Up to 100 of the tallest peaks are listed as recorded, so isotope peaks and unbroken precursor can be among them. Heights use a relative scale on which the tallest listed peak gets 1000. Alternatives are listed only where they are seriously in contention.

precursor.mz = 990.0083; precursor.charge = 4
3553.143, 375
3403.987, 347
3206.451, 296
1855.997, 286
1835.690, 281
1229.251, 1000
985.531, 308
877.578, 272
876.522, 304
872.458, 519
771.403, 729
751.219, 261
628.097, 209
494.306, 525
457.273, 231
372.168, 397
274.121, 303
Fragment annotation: 771.403 y7 | 872.458 y8 +T | 985.531 y9 +I | 372.168 b3 +FSH
Likeliest peptide: FSHAFAVDAPIDRVWAFYTDIGHLEIITPPEMGLK
Confidence: weak, 60%
Neutral mass: 3956.004 Da

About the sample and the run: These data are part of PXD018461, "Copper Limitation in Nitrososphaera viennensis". Species: Nitrososphaera viennensis EN76. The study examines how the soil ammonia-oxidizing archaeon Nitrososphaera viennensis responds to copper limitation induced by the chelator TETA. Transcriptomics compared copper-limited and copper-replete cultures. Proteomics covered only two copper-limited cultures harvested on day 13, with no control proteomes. Sample conditions: strain: EN76; material: cells; treatment: copper limitation (TETA chelator); time: 13 days; extract: TRIzol protein extract. Enzyme: trypsin. Measurements were performed with Q Exactive Plus as the instrument. Fragment m/z values are singly charged equivalents where a charge could be assigned, and as recorded otherwise.